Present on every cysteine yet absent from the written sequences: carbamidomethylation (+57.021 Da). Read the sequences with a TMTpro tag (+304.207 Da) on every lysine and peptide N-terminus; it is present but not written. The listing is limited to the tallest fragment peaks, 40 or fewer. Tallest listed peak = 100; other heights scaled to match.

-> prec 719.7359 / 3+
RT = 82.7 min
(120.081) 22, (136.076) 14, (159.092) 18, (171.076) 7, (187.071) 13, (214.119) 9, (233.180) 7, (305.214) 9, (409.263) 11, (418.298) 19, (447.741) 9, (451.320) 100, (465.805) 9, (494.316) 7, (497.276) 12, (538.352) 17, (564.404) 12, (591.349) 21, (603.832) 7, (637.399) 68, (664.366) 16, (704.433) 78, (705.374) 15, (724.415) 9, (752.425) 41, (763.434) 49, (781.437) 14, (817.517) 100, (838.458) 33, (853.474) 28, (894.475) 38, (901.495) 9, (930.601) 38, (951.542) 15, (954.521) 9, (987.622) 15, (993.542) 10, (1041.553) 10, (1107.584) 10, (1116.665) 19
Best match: VMEVMVNVLGGGESK, probability 0.99
PTMs: only the fixed ones | Theoretical neutral mass: 2156.1830 Da | Mass error: +1.3 ppm | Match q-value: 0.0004 | Precursor neutral mass: 2156.186 Da | Order not fixed by the main ion series: V1-E3, G12-E13
Peak labels: 305.214 = tag ion, 451.320 = y1, 538.352 = y2, 664.366 = b3, 724.415 = y4, 763.434 = b4, 781.437 = y5, 838.458 = y6, 894.475 = b5, 951.542 = y7, 993.542 = b6, 1107.584 = b7

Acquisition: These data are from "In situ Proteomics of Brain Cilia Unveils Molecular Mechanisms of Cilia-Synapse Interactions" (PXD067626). This one is from Mus musculus. Sample conditions: extract: streptavidin-enriched biotinylated proteins; fraction: fraction 10. Proteins were proteolysed with trypsin. MS2 fragmentation method: HCD.